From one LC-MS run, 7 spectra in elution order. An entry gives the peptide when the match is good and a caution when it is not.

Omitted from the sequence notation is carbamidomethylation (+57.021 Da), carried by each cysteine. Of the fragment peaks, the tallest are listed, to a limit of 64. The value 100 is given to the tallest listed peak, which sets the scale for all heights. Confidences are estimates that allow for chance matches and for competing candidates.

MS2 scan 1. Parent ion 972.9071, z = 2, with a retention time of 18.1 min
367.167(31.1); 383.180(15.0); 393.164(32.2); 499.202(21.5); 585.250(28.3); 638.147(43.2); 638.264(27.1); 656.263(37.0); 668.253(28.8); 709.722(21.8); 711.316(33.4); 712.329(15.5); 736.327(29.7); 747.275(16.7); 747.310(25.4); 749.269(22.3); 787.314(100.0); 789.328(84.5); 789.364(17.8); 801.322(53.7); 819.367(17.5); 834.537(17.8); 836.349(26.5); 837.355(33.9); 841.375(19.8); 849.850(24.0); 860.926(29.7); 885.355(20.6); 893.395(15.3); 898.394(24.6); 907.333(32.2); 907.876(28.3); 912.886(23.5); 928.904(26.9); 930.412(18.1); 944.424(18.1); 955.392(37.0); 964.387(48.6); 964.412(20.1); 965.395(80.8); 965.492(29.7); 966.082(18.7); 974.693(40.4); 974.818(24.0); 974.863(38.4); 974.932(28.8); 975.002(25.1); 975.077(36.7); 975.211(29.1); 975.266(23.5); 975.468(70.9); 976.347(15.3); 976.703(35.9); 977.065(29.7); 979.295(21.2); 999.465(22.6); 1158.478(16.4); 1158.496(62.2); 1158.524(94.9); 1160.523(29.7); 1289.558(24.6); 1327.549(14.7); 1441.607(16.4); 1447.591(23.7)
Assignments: 819.367 y7, 1158.524 y10, 836.349 y15 2+, 585.250 b5, 787.314 b7, 1289.558 b11, 393.164 b3-H2O, 638.264 b6-H2O, 801.322 b14-H2O 2+, 383.180 a3, 964.412 precursor-NH3 2+
Rank 1: CIHSSAMPQNYQDSLGH, 55%; something else, 45%

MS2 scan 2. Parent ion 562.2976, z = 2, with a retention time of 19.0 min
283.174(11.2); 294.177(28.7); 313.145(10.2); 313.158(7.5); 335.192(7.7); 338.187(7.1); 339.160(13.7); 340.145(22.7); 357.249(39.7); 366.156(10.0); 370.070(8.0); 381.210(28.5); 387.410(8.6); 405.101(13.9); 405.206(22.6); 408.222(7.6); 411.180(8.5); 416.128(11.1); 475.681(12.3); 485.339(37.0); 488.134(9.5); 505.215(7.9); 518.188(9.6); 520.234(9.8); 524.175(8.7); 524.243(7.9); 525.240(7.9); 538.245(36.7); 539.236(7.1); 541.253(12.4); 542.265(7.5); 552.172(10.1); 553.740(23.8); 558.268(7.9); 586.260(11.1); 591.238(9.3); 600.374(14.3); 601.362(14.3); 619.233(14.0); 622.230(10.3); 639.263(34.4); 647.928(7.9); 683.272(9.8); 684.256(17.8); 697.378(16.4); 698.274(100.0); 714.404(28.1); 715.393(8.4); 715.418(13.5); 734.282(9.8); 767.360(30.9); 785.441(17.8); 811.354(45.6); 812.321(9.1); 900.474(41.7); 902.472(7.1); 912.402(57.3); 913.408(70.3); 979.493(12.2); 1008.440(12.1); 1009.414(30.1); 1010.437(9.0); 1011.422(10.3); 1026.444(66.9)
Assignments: none made
Rank 1: no reliable match

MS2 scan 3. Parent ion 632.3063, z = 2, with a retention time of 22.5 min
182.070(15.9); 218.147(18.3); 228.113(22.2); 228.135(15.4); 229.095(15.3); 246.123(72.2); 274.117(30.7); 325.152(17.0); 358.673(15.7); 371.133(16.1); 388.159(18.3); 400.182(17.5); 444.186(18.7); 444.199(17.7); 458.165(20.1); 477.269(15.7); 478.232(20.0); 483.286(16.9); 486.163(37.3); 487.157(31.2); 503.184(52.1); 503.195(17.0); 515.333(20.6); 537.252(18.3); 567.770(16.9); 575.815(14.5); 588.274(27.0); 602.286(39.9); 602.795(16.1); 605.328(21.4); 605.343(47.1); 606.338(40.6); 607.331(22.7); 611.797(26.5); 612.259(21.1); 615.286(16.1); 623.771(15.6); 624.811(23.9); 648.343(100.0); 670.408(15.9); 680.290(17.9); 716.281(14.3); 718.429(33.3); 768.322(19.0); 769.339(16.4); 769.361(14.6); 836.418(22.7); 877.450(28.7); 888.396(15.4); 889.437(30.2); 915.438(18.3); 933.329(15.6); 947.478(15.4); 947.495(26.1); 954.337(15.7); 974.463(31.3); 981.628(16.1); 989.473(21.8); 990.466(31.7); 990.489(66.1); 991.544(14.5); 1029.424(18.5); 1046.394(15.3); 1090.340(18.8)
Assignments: 478.232 y3, 648.343 y5, 990.489 y8, 274.117 b2, 388.159 b3, 503.184 b4, 371.133 b3-NH3, 486.163 b4-NH3, 769.339 b7-NH3, 246.123 a2
Rank 1: CLNDIGICK[Carbamyl]K, 35%; something else, 65%

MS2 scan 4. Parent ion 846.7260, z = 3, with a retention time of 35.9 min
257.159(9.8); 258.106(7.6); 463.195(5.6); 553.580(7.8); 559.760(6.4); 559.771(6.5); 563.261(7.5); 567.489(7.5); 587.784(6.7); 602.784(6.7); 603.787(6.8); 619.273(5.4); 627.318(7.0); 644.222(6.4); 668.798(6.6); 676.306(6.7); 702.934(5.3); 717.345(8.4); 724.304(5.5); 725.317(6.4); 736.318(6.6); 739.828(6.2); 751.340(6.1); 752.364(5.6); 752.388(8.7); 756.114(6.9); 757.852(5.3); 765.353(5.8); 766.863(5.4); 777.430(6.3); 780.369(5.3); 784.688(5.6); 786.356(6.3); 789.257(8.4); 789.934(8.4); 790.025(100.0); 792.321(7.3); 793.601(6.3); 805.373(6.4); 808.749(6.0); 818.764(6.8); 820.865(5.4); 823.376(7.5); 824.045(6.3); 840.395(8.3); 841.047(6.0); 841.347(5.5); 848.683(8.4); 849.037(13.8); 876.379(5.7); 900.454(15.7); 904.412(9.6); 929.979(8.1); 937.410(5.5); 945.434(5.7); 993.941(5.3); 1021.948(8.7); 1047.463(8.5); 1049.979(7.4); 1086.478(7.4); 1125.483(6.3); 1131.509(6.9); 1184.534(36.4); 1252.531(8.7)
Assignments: 563.261 y5, 751.340 y13 2+, 1021.948 y17 2+, 1086.478 y18 2+, 1184.534 y20 2+, 790.025 y20 3+, 900.454 b8, 587.784 b10 2+, 752.364 b13 2+, 676.306 y6-H2O, 841.047 precursor-NH3 3+
Rank 1: AVPVEFQEHHLSEVQNMASEEK, 80%; something else, 20%

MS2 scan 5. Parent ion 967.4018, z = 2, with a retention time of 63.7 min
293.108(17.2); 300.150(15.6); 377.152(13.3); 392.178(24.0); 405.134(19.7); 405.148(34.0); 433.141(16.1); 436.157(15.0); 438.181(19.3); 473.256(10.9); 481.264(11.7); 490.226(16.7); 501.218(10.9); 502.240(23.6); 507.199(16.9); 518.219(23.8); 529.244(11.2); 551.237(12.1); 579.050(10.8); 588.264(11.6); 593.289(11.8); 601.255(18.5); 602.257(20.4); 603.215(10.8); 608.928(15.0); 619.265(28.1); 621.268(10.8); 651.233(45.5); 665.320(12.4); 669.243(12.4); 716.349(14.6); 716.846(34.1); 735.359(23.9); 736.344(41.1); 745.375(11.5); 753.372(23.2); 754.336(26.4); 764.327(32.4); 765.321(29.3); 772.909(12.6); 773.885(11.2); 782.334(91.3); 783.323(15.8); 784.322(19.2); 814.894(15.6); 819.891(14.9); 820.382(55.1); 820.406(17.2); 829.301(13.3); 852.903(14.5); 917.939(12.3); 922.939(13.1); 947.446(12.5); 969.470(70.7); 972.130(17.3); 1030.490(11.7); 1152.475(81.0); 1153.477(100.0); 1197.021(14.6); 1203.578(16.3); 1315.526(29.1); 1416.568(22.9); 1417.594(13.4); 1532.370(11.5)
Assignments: 438.181 y3, 1152.475 y9, 1315.526 y10, 1416.568 y11, 765.321 y12 2+, 405.148 b4, 518.219 b5, 619.265 b6, 782.334 b7, 601.255 b6-H2O, 764.327 b7-H2O, 490.226 a5, 754.336 a7, 1153.477 y9 iso1
Rank 1: GTDMITYPNECTLCMK, 85%; something else, 15%

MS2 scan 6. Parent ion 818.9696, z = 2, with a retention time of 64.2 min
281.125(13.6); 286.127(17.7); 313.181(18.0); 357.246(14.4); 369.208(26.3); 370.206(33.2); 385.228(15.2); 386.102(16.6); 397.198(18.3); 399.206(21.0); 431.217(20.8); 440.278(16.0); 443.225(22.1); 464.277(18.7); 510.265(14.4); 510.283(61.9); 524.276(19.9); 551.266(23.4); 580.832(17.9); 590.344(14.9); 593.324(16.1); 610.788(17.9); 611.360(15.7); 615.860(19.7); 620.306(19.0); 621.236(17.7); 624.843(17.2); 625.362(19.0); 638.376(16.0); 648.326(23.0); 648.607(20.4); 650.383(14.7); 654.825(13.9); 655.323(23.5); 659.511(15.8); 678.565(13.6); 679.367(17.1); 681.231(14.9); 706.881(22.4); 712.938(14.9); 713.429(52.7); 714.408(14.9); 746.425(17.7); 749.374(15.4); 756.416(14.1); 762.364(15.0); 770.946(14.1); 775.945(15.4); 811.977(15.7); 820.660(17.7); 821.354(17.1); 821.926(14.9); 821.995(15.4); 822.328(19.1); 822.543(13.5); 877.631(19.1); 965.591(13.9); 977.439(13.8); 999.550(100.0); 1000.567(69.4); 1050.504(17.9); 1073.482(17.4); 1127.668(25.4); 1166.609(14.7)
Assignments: 1127.668 y10, 712.938 y13 2+, 510.283 b5, 638.376 b6, 580.832 b11-NH3 2+, 615.860 b12-H2O 2+
Rank 1: PDAILKPELLSAIEK, 25%; something else, 75%

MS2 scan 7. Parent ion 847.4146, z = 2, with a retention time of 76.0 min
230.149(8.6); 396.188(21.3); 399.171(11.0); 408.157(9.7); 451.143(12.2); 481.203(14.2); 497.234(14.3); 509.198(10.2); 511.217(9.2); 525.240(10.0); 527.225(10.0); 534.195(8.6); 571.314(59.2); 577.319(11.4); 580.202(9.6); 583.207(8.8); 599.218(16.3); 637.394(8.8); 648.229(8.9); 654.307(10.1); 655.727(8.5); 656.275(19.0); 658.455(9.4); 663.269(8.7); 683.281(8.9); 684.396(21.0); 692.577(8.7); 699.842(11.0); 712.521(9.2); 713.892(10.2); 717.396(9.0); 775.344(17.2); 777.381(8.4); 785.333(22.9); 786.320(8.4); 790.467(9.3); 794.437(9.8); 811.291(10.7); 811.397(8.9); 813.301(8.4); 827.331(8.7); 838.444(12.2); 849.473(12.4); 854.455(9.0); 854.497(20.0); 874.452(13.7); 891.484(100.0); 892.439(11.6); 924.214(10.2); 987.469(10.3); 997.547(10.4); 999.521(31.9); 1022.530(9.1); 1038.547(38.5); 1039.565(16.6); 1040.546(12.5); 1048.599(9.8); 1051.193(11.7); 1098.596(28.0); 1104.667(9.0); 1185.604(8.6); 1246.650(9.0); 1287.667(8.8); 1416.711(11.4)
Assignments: 794.437 y6, 891.484 y7, 1038.547 y8, 1185.604 y9, 408.157 b3, 509.198 b4, 656.275 b5, 230.149 y2-H2O, 874.452 y7-NH3, 699.842 y11-NH3 2+, 785.333 b6-H2O, 396.188 internal-TFF
Rank 1: FMETFFPDFIK[Carbamyl]TK, 35%; something else, 65%

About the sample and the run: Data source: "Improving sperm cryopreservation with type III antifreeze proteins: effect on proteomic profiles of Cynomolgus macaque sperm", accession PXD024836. Recorded for this sample: organism: Macaca fascicularis; material: sperm. enzyme=trypsin. Note that the instrument was timsTOF Pro.